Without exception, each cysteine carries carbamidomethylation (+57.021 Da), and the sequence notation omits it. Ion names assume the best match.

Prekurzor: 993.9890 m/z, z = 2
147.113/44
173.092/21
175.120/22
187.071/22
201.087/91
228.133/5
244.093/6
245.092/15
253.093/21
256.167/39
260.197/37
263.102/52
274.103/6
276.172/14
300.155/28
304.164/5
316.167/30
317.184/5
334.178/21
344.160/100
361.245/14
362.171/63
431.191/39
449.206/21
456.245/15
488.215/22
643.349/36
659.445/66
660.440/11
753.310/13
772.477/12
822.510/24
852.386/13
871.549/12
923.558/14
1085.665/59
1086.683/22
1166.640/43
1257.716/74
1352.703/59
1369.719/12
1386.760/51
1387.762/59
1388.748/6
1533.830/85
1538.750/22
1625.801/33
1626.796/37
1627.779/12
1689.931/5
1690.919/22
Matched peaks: y1 (147.113), internal AT (173.092), internal GE (187.071), internal GEG (244.093), b2-H2O (245.092), y2 (260.197), b2 (263.102), internal SGE (274.103), a3 (334.178), b3-H2O (344.160), y3 (361.245), b3 (362.171), b4-H2O (431.191), b4 (449.206), b5-H2O (488.215), y6 (659.445), y7 (822.510), y8 (923.558), y11 (1166.640), y13 (1352.703), y16 (1625.801), y16 isotope (1626.796)
ID: (fo)-FSVSGEGEGDATYGKLTLK
Estimated confidence: 80%
Other contenders: FS(fo)VSGEGEGDATYGKLTLK, probability 10%
Protein match: Green fluorescent protein (GFP, P42212) | Residues: 27-45 | Precursor neutral mass: 1985.963 Da

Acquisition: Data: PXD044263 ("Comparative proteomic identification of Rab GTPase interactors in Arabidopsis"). organism=Arabidopsis thaliana. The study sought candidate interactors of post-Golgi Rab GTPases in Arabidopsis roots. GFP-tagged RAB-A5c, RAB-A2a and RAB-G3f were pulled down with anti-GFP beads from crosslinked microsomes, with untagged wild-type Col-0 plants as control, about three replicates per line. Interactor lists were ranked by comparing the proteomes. Peptides were produced with trypsin as the protease. Source instrument: Q Exactive.